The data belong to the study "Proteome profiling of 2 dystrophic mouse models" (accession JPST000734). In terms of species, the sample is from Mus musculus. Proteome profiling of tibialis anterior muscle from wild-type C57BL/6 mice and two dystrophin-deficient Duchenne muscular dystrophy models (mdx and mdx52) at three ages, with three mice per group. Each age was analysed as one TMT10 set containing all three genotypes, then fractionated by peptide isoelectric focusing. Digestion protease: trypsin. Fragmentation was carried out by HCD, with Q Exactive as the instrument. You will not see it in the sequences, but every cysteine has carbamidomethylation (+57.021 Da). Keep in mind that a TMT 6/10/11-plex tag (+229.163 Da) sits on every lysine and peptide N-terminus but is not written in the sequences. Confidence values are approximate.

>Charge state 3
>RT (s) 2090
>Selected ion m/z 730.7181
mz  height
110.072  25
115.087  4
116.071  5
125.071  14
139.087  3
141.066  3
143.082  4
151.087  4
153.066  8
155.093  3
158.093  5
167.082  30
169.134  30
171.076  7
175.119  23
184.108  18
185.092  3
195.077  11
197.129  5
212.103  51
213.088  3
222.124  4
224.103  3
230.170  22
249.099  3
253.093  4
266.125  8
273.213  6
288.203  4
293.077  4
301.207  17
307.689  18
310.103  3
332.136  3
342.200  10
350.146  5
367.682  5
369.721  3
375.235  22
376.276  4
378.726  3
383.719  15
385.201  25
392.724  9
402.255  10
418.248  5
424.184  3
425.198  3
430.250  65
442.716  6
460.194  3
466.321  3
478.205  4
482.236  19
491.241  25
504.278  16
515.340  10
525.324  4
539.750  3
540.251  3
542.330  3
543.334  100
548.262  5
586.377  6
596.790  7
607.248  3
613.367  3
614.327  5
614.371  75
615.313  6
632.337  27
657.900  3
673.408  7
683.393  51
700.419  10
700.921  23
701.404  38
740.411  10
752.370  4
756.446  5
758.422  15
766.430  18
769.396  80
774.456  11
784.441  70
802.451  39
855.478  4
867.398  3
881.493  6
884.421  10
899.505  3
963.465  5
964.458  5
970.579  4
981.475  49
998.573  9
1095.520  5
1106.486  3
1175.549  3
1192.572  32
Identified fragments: imm H (110.072) | y1-NH3 (158.093) | internal PV-CO (169.134) | y1 (175.119) | internal PN-CO (184.108) | internal PD-CO (185.092) | internal PV (197.129) | internal PN (212.103) | internal PD (213.088) | intact tag (230.170) | internal DH (253.093) | internal HQ (266.125) | a1 (273.213) | y2 (288.203) | b1 (301.207) | internal PDH (350.146) | y3 (375.235) | y6(2+) (385.201) | a2 (402.255) | internal PNPD (424.184) | b2 (430.250) | y7(2+) (442.716) | internal PDHQ (478.205) | y8-H2O(2+) (482.236) | y8(2+) (491.241) | y4 (504.278) | a3 (515.340) | b3-H2O (525.324) | y9-NH3(2+) (539.750) | y9-NH3(2+)+i (540.251) | b3 (543.334) | y9(2+) (548.262) | a4 (586.377) | y10(2+) (596.790) | internal PDHQE (607.248) | y5-H2O (614.327) | b4 (614.371) | y5-NH3 (615.313) | y5 (632.337) | a5 (673.408) | b5-H2O (683.393) | b5 (701.404) | y6-NH3 (752.370) | y6 (769.396) | a6 (774.456) | b6-H2O (784.441) | b6 (802.451) | y7-NH3 (867.398) | b7-H2O (881.493) | y7 (884.421) | b7 (899.505) | y8-H2O (963.465) | y8-NH3 (964.458) | a8 (970.579) | y8 (981.475) | b8 (998.573) | y9 (1095.520) | y10-NH3 (1175.549) | y10 (1192.572)
Suggested sequence: AELASTPVPNPDHQESLR (99%)
PTMs: only the fixed ones
Elemental formula: C91[13C]4H153N26[15N]O32
Calculated mass: 2189.1279 Da
Precursor error: +2.1 ppm
Bonds covered: 17 of 17
Source protein: Synaptopodin 2-like protein (Synpo2l, Q8BWB1)
Protein positions: 921-938
Organism: Mus musculus
Measured neutral mass: 2189.132 Da